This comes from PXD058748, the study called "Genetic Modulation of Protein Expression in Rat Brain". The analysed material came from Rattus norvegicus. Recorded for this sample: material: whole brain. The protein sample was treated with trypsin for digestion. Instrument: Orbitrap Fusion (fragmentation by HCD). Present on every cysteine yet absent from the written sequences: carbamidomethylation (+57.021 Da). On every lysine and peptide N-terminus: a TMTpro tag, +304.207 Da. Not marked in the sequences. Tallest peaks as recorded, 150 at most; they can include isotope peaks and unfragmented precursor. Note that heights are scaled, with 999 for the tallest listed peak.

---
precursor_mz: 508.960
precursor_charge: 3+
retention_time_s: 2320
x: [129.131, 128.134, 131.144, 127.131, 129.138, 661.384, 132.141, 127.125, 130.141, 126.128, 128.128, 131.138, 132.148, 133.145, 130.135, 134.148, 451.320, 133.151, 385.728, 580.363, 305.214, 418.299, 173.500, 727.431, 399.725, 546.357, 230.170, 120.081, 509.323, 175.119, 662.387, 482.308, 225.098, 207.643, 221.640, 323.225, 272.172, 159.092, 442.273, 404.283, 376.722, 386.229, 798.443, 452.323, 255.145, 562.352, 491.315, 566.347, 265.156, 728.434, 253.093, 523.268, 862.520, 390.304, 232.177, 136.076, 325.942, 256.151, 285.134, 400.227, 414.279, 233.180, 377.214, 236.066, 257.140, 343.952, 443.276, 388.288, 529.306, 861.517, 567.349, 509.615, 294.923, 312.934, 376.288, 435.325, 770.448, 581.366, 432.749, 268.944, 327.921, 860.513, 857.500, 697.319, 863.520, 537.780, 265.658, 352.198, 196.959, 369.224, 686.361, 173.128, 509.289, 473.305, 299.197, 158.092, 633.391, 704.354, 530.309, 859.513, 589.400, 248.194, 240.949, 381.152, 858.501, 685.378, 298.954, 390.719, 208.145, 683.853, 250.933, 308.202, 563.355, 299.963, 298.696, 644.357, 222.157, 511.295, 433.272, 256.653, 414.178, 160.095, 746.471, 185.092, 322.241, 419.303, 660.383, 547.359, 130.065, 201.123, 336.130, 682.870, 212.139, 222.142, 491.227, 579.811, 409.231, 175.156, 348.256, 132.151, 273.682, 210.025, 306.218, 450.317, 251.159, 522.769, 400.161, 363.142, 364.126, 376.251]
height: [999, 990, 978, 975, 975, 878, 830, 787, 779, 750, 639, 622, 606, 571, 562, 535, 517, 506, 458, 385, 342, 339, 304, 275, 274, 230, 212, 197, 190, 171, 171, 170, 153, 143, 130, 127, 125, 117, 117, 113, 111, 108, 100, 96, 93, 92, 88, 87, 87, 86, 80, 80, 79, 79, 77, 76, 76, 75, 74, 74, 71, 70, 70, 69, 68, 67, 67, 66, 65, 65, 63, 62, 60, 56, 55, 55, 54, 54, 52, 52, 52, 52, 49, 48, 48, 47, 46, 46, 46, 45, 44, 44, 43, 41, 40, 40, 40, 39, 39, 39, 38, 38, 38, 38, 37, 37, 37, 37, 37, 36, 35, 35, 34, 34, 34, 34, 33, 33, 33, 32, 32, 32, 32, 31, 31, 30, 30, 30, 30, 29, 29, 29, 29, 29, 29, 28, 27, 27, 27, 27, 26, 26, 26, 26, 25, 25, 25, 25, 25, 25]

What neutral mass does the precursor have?
That works out to 1523.858 Da: (m/z − 1.00728) × 3.

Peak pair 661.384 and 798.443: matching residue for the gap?
The observed gap, 137.059, agrees with the residue mass of histidine (H), 137.059.

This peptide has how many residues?
Number of residues: 7.

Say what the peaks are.
451.320 [y1]; 580.363 [y2]; 727.431 [y3]; 432.749 [y4++]; 418.299 [b1]; 546.357 [b2]; 661.384 [b3]; 798.443 [b4]; 399.725 [b4++]; 537.780 [b6++]; 562.352 [y2-H2O]; 644.357 [b3-NH3]; 390.719 [b4-H2O++]; 390.304 [a1]; 633.391 [a3]; 770.448 [a4]; 381.152 [QDH internal]; 400.161 [DHF internal]; 414.178 [HFE internal]; 120.081 [immonium F]; 305.214 [intact tag]; 126.128 [tag reporter]; 127.125 [tag reporter]; 127.131 [tag reporter]; 128.128 [tag reporter]; 128.134 [tag reporter]; 129.131 [tag reporter]; 129.138 [tag reporter]; 130.135 [tag reporter]; 130.141 [tag reporter]; 131.138 [tag reporter]; 131.144 [tag reporter]; 132.141 [tag reporter]; 132.148 [tag reporter]; 132.151 [tag reporter]; 133.145 [tag reporter]; 133.151 [tag reporter]; 134.148 [tag reporter]; 306.218 [intact tag M+1]; 400.227 [b4++ M+1]; 419.303 [b1 M+1]; 452.323 [y1 M+1]; 547.359 [b2 M+1]; 563.355 [y2-H2O M+1]; 581.366 [y2 M+1]; 662.387 [b3 M+1]; 728.434 [y3 M+1]

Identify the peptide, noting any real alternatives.
LQDHFEK, firm, 99%

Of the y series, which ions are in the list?
y1, y2, y3 and y4.

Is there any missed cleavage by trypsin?
Zero.

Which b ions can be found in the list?
b1, b2, b3, b4 and b6.

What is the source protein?
Bardet-Biedl syndrome 9 (Bbs9, A0A1B0GWY0), residues 652 to 658.